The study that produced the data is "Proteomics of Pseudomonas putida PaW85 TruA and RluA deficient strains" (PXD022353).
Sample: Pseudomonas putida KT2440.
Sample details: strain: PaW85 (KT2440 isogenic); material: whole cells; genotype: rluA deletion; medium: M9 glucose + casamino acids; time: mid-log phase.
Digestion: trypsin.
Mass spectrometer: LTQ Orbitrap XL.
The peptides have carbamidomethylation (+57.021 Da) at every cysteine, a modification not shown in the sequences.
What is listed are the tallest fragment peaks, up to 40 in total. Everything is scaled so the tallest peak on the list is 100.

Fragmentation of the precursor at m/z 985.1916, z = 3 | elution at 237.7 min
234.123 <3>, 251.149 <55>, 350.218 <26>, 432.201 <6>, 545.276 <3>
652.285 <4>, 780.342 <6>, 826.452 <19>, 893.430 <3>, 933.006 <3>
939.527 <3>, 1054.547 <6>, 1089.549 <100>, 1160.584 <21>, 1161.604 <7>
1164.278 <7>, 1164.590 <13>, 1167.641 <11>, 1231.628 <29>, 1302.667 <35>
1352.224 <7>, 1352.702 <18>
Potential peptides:
1. LHVETFVLDLKQDLAAAPVLQGYPCR: secure, 99%
Modifications: only the fixed ones
Monoisotopic mass: 2952.5531 Da
Bond coverage: 14 of 25
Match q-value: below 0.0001
Protein match: ABC transporter-ATP binding subunit (yadG, Q88LN4)
Protein positions: 227-252
Neutral mass: 2952.553 Da
Order taken from the database: L1-H2, E4-V7, K11-L14, P18-V19, G22-Y23, P24-R26
Peaks accounted for: 251.149 -> b2, 350.218 -> b3, 432.201 -> y3, 545.276 -> y9++, 652.285 -> y5, 780.342 -> y6, 826.452 -> b7, 893.430 -> y7, 933.006 -> b17++, 939.527 -> b8, 1054.547 -> b9, 1089.549 -> y9, 1160.584 -> y10, 1167.641 -> b10, 1231.628 -> y11, 1302.667 -> y12, 1352.224 -> y24++